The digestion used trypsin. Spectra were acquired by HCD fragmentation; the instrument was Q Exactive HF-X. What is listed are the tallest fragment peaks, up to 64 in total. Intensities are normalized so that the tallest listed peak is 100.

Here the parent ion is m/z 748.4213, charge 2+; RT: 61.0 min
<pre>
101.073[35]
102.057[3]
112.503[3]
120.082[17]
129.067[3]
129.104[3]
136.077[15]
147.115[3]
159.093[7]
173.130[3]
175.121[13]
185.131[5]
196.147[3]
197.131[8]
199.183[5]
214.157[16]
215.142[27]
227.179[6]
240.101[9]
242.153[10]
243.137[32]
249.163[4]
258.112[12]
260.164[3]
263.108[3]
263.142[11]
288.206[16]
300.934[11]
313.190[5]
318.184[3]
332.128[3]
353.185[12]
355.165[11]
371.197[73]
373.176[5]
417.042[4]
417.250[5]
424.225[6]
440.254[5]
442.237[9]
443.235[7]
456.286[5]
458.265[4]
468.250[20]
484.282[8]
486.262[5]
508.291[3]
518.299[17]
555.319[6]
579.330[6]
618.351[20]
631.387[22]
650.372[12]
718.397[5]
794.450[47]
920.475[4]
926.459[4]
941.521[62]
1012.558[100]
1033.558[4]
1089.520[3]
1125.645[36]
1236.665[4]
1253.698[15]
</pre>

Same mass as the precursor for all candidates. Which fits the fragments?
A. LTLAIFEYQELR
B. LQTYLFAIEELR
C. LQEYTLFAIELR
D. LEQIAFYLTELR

D: LEQIAFYLTELR. Matched b and y ions stand at 4 for A, 4 for B, 6 for C and 14 for D.

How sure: 99%
Peak labels:
Imm-Q: 101.073
Imm-E: 102.057
Imm-F: 120.082
Imm-Y: 136.077
y1: 175.121
int IA: 185.131
int QI-CO: 214.157
a2: 215.142
int EQ-H2O: 240.101
int QI: 242.153
b2: 243.137
int EQ: 258.112
y2: 288.206
int QIA: 313.190
b3-H2O: 353.185
b3: 371.197
y3: 417.250
int FYL: 424.225
int EQIA: 442.237
a4: 456.286
b4: 484.282
y4: 518.299
b5: 555.319
y10-H2O 2+: 618.351
y5: 631.387
y6: 794.450
y7: 941.521
y8: 1012.558
y9: 1125.645
y10: 1253.698